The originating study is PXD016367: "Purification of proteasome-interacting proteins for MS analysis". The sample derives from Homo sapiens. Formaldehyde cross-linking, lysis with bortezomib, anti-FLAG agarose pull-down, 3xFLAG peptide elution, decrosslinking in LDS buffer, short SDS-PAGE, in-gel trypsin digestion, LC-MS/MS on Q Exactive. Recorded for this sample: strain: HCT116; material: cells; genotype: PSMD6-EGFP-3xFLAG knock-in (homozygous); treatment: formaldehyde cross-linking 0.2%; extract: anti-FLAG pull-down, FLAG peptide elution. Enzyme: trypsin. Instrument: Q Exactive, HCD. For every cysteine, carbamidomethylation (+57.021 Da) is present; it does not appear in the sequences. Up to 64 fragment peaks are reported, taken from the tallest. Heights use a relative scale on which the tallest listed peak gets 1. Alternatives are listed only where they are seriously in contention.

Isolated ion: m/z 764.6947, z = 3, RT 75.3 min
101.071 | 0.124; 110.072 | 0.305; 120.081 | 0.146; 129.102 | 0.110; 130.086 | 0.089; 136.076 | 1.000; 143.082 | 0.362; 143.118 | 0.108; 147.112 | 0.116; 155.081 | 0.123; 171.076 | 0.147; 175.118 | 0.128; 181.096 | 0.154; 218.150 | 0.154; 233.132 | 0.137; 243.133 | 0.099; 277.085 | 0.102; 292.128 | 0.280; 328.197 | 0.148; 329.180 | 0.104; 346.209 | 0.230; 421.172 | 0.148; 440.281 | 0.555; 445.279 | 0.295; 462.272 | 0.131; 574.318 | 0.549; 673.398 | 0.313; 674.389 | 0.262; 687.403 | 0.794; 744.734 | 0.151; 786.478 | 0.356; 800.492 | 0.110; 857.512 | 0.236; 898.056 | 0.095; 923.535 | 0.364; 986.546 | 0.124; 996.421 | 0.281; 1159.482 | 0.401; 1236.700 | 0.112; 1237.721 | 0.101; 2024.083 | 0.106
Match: [Acetyl]-GATELTHEDYM[Oxidation]EGILEVQAK
ID confidence: 85%
Formula: C98H154N24O37S
Monoisotopic mass: 2291.0627 Da
Error: -0.2 ppm
Bonds covered: 12 of 19
Protein match: 26S proteasome regulatory subunit 6A (PSMC3, P17980)
Position in protein: 411-430
Organism: Homo sapiens
Measured neutral mass: 2291.062 Da
Stretches of unproven order: G1-A2, T3-D9
Marked peaks: 101.07 = Imm-Q | 110.07 = Imm-H | 129.10 = y1-H2O | 130.09 = y1-NH3 | 136.08 = Imm-Y | 143.08 = a2 | 147.11 = y1 | 171.08 = b2 | 218.15 = y2 | 243.13 = int. EL | 277.09 = int. M[Oxidation]E | 328.20 = y3-H2O | 329.18 = y3-NH3 | 346.21 = y3 | 445.28 = y4 | 574.32 = y5 | 687.40 = y6 | 800.49 = y7 | 857.51 = y8 | 986.55 = y9 | 996.42 = b9 | 1159.48 = b10